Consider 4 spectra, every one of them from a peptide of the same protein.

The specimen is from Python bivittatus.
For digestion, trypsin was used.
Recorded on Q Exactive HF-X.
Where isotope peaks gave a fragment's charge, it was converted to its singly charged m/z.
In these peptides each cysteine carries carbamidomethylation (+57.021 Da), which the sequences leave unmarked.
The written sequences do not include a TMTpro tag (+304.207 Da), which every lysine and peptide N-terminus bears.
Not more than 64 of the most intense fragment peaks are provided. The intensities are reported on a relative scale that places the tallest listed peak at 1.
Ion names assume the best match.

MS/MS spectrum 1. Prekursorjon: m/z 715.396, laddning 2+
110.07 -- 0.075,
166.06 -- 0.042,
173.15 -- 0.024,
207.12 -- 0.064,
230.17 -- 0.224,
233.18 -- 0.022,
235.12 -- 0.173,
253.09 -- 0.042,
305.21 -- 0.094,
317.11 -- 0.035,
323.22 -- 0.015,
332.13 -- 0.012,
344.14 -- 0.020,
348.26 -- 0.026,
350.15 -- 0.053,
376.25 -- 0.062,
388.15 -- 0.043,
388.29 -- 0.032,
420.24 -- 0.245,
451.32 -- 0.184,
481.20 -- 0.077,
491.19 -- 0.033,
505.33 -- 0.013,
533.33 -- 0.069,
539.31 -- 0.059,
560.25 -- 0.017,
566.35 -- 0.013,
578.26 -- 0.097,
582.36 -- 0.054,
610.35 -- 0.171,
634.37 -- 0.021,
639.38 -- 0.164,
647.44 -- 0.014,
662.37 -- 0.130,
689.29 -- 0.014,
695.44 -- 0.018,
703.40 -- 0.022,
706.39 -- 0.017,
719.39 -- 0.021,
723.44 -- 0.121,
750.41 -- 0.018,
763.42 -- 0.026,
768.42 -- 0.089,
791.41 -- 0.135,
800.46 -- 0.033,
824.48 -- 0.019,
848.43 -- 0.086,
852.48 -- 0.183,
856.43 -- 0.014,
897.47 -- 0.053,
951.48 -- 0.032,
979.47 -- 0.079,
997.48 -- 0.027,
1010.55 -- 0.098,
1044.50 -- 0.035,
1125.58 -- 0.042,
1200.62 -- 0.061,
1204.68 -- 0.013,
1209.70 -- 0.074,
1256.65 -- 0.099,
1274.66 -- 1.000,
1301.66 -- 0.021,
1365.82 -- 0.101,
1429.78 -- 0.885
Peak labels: 451.32 (y1 +K), 582.36 (y2 +M), 639.38 (y3 +G), 768.42 (y4 +E), 897.47 (y5 +E), 1010.55 (y6 +L), 420.24 (b1 +D), 533.33 (b2 +L), 662.37 (b3 +E), 791.41 (b4 +E), 848.43 (b5 +G), 979.47 (b6 +M), 750.41 (y4-H2O), 505.33 (a2), 634.37 (a3), 763.42 (a4), 951.48 (a6), 706.39 (precursor-H2O^2), 1429.78 (precursor), 305.21 (intact tag)
Best candidate: DLEEGMK 0.99

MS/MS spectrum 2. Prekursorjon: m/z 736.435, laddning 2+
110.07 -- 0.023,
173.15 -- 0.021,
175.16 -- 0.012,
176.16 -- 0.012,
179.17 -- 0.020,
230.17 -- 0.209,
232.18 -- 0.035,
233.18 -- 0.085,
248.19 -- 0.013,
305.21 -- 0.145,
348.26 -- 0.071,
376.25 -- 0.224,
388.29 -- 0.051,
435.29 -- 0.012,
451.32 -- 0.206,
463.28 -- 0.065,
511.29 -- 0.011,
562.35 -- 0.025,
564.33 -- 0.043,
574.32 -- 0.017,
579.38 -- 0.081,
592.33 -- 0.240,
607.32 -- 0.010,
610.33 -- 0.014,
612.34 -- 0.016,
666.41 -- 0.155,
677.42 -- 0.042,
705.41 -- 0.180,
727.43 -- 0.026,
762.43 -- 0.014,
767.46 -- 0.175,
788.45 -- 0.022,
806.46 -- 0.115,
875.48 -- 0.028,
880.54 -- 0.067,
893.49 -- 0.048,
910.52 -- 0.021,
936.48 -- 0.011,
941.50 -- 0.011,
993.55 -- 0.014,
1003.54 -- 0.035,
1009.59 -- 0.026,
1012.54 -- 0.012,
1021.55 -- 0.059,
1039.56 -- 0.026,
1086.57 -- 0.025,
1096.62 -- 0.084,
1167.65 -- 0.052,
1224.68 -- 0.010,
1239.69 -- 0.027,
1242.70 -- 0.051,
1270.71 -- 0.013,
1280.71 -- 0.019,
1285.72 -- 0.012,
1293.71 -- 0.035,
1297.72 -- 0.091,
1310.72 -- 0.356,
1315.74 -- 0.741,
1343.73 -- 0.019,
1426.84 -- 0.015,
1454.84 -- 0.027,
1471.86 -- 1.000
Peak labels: 451.32 (y1 +K), 579.38 (y2 +Q), 666.41 (y3 +S), 767.46 (y4 +T), 880.54 (y5 +I), 1009.59 (y6 +E), 1096.62 (y7 +S), 376.25 (b1 +A), 463.28 (b2 +S), 592.33 (b3 +E), 705.41 (b4 +I), 806.46 (b5 +T), 893.49 (b6 +S), 1021.55 (b7 +Q), 562.35 (y2-NH3), 574.32 (b3-H2O), 788.45 (b5-H2O), 875.48 (b6-H2O), 1003.54 (b7-H2O), 348.26 (a1), 435.29 (a2), 564.33 (a3), 677.42 (a4), 993.55 (a7), 727.43 (precursor-H2O^2), 1471.86 (precursor), 305.21 (intact tag)
Best candidate: ASEITSQK 0.99

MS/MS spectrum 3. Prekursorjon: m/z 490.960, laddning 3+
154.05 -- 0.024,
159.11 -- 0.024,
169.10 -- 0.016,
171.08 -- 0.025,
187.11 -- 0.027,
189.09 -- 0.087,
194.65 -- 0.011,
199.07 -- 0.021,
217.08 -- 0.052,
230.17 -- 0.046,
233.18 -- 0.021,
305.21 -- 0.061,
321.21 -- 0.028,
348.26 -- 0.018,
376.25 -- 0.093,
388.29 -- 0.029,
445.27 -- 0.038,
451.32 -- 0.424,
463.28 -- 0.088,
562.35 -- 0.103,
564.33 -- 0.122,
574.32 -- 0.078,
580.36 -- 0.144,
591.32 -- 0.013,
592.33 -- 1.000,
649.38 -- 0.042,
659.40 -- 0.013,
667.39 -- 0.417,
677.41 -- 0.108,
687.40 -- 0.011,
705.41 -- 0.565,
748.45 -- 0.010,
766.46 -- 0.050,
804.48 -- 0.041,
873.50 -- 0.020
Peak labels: 451.32 (y1 +K), 580.36 (y2 +E), 667.39 (y3 +S), 766.46 (y4 +V), 376.25 (b1 +A), 463.28 (b2 +S), 592.33 (b3 +E), 705.41 (b4 +I), 804.48 (b5 +V), 562.35 (y2-H2O), 649.38 (y3-H2O), 748.45 (y4-H2O), 445.27 (b2-H2O), 574.32 (b3-H2O), 687.40 (b4-H2O), 873.50 (b6-H2O), 348.26 (a1), 564.33 (a3), 677.41 (a4), 159.11 (internal-VS-CO), 169.10 (internal-VS-H2O), 187.11 (internal-VS), 189.09 (internal-SE-CO), 199.07 (internal-SE-H2O), 217.08 (internal-SE), 305.21 (intact tag)
Best candidate: ASEIVSEK 0.99

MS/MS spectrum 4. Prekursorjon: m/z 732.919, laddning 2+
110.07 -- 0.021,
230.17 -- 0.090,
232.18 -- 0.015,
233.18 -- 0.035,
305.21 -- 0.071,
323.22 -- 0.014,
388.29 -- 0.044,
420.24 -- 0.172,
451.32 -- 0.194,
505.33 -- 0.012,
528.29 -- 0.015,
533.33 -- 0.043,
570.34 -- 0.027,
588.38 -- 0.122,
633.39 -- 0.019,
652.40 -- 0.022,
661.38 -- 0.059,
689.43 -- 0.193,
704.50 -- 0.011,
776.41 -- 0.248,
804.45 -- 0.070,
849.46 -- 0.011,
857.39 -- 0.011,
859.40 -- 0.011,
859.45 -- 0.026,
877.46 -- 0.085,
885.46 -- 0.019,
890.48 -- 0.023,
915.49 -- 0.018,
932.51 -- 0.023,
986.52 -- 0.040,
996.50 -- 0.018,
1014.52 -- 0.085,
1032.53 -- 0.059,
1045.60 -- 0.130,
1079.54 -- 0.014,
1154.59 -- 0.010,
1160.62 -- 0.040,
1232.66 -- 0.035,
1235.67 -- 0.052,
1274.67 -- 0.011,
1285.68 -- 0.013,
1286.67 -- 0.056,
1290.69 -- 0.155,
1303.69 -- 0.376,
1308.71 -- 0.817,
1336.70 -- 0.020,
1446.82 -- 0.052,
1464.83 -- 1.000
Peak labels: 451.32 (y1 +K), 588.38 (y2 +H), 689.43 (y3 +T), 804.45 (y4 +D), 932.51 (y5 +Q), 1045.60 (y6 +L), 420.24 (b1 +D), 533.33 (b2 +L), 661.38 (b3 +Q), 776.41 (b4 +D), 877.46 (b5 +T), 1014.52 (b6 +H), 915.49 (y5-NH3), 859.45 (b5-H2O), 996.50 (b6-H2O), 505.33 (a2), 633.39 (a3), 849.46 (a5), 986.52 (a6), 1464.83 (precursor), 110.07 (immonium H), 305.21 (intact tag)
Best candidate: DLQDTHK 0.99

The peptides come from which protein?
Nebulette isoform X1 (NEBL, A0A9F2NVJ8).

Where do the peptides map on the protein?
DLQDTHK (165-171), DLEEGMK (413-419), ASEIVSEK (475-482), ASEITSQK (586-593).

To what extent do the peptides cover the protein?
They cover 30 of 983 residues (3%).